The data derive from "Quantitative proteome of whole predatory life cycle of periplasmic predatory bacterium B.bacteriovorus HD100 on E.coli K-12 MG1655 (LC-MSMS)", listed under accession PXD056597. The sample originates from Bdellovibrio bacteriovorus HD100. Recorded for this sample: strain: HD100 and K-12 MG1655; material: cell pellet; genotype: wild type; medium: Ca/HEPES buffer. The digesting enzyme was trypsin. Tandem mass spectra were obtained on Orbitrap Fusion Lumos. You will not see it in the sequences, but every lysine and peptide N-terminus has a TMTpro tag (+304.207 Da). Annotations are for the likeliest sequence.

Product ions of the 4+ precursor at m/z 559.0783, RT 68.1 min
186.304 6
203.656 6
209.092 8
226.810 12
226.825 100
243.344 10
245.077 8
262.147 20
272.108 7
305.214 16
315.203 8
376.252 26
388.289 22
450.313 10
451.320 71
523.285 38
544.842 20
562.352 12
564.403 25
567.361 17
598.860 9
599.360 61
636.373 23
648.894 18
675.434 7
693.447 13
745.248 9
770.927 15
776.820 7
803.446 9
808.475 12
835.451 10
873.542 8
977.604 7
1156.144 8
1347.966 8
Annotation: 451.320 (y1 +K); 564.403 (y2 +L); 693.447 (y3 +E); 808.475 (y4 +D); 376.252 (b1 +A); 523.285 (b2 +M(+15.99)); 636.373 (b3 +I); 599.360 (b5++ +EK); 648.894 (b6++ +V); 770.927 (b8++ +ED); 835.451 (b9++ +E); 675.434 (y3-H2O); 245.077 (ED internal); 562.352 (EK internal); 305.214 (tag ion)
Possible sequences:
- AM(+15.99)IEKVEDELK (prob. 99%)
Mods: oxidation on M2; Elemental formula: C80[13C]21H172N16[15N]6O30S; Share of listed intensity explained: 53%; Backbone bonds with an ion: 9 of 10; Observed mass: 2232.284 Da; Order not shown by the fragments: E4-K5